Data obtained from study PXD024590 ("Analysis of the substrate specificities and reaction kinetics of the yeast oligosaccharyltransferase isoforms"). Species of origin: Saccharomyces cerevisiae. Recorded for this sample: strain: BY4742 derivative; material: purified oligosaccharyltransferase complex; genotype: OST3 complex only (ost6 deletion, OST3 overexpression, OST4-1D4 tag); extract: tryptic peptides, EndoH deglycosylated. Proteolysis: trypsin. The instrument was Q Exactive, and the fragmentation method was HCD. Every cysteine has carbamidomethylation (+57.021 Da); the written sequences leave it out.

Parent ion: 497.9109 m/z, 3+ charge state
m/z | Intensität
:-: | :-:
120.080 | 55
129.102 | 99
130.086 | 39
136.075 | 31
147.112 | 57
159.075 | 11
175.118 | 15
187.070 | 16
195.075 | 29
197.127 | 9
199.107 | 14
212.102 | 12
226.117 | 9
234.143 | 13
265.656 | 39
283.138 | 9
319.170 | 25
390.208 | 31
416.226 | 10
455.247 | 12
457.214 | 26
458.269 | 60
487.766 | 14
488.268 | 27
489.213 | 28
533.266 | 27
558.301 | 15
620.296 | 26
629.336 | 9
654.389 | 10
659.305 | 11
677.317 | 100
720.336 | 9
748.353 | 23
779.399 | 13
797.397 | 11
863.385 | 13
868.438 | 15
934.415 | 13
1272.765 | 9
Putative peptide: FKNPAADAGSNNASK
Reliability: 0.99
Modifications: none; Mass error: -0.3 ppm; Cleavages seen: 9 of 14; From protein: [NU+] prion formation protein 1 (NEW1, Q08972); Organism: Saccharomyces cerevisiae; Neutral mass: 1490.711 Da; Order taken from the database: F1-N3, P4-A5, N11-A13
Peaks accounted for: [(147.112, "y1"), (234.143, "y2"), (533.266, "y5"), (620.296, "y6"), (677.317, "y7"), (748.353, "y8"), (863.385, "y9"), (934.415, "y10"), (390.208, "b3"), (558.301, "b5"), (629.336, "b6"), (129.102, "y1-H2O"), (130.086, "y1-NH3"), (659.305, "y7-H2O"), (797.397, "b8-H2O"), (159.075, "int(AS)"), (187.070, "int(AD)"), (212.102, "int(NP)"), (283.138, "int(NPA)"), (120.080, "imm F")]